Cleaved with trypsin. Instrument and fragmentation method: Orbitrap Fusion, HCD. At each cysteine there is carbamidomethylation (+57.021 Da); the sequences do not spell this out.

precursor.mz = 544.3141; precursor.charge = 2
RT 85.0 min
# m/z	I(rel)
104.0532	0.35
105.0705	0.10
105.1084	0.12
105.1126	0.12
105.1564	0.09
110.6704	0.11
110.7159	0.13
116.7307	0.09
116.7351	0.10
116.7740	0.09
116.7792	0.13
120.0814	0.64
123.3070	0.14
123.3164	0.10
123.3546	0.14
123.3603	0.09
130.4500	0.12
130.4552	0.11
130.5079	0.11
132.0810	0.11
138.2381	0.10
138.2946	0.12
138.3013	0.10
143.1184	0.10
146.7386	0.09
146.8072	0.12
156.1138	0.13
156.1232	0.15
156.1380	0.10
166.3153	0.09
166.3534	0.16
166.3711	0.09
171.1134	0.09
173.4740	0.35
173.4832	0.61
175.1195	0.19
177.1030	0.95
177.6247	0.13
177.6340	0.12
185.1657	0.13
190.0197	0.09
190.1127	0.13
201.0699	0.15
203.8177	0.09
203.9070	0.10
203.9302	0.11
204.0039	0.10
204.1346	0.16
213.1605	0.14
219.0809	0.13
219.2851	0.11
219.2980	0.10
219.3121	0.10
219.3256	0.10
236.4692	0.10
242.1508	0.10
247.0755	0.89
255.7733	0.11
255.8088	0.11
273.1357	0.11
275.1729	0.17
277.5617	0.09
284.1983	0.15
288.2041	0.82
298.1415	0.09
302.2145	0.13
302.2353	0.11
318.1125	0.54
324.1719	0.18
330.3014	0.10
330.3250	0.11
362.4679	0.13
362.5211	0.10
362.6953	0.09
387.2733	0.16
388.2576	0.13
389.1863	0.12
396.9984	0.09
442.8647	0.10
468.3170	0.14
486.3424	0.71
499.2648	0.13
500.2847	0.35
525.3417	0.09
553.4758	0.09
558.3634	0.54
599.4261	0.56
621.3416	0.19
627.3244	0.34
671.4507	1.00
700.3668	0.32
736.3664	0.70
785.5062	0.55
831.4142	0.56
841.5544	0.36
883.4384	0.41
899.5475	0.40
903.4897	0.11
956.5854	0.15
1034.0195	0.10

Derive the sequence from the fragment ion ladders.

The precursor m/z of 544.3141 at charge 2+ translates to a neutral mass of 1086.614 Da.

Reading the y ions from the C-terminus, with water plus a proton (19.018) as the start:
y2 204.1346: +185.1168 = perhaps G + K (order unknown)
y3 275.1729: +71.0383 = A
y4 388.2576: +113.0847 = L/I
y6 558.3634: +170.1058 = perhaps A + V, or G + L/I (order unknown)
y7 671.4507: +113.0873 = L/I
y9 841.5544: +170.1037 = perhaps A + V, or G + L/I (order unknown)
y10 956.5854: +115.0310 = D
From the last y ion to the intact peptide (MH+): 131.04 = M

Start at 1.007 (a proton) and follow the b series from the N-terminus:
b2 247.0755: +246.0682 = perhaps D + M (order unknown)
b3 318.1125: +71.0370 = A
b ion 700.3668: +382.2543 = unidentified residues

Across the two ladders, b 318.1125 to the complement of y 671.4507: 99.07 = V

Reading, N- to C-terminus: MDAVL[170.1058 Da]LA[185.1168 Da] (unresolved stretches are given as masses). L stands for leucine or isoleucine, which have the same mass.

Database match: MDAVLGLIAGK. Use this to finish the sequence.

The gap of 170.1058 is GL, calculated 170.106.
The gap of 185.1168 is GK, calculated 185.116.
The peptide's calculated mass is 1086.611 Da.

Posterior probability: 99%
Peaks accounted for: M immonium = 104.0532, y2 = 204.1346, a2 = 219.0809, int(IAG) = 242.1508, b2 = 247.0755, y3 = 275.1729, int(AVL) = 284.1983, b3 = 318.1125, y4 = 388.2576, y6 = 558.3634, y7 = 671.4507, b7 = 700.3668, y9 = 841.5544, y10 = 956.5854
Probably co-isolated: NRIDQFGVAEPDIR [z=3] - y1 = 175.1195, y2 = 288.2041, b4 = 499.2648, y4 = 500.2847, b5 = 627.3244, b7 = 831.4142